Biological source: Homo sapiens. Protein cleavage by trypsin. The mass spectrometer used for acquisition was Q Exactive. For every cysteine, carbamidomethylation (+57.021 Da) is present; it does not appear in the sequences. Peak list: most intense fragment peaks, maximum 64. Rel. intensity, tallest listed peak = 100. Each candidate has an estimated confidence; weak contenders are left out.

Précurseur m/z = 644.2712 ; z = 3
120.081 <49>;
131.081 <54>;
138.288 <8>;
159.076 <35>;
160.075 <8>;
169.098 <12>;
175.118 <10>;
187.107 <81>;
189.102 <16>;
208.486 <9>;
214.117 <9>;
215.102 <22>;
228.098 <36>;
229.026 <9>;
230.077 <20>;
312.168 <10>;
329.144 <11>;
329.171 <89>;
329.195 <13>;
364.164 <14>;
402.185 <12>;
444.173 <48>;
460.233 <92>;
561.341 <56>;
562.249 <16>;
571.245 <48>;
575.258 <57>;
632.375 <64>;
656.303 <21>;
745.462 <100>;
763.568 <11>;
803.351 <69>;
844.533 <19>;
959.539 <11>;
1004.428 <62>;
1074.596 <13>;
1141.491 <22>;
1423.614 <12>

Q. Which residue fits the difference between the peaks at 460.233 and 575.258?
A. A gap of 115.025 fits aspartate (D), residue mass 115.027.

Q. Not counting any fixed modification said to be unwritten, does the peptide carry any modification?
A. Yes, this peptide has phosphorylation on S3.

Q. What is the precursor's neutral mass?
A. It comes to 1929.792 Da, via (m/z − 1.00728) × 3.

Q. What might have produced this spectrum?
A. SAS(+79.97)FFAVHSNPMDMPGR
Est. probability: 0.95
Competing matches: none in contention

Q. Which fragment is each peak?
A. 120.081 Imm-F, 131.081 a2, 159.076 b2, 175.118 y1, 228.098 b3-H3PO4, 312.168 y3-NH3, 329.195 y3, 402.185 y7²⁺, 460.233 y4, 562.249 y10-H2O²⁺, 571.245 y10²⁺, 575.258 y5, 656.303 y12²⁺, 803.351 y7, 1004.428 y9, 1141.491 y10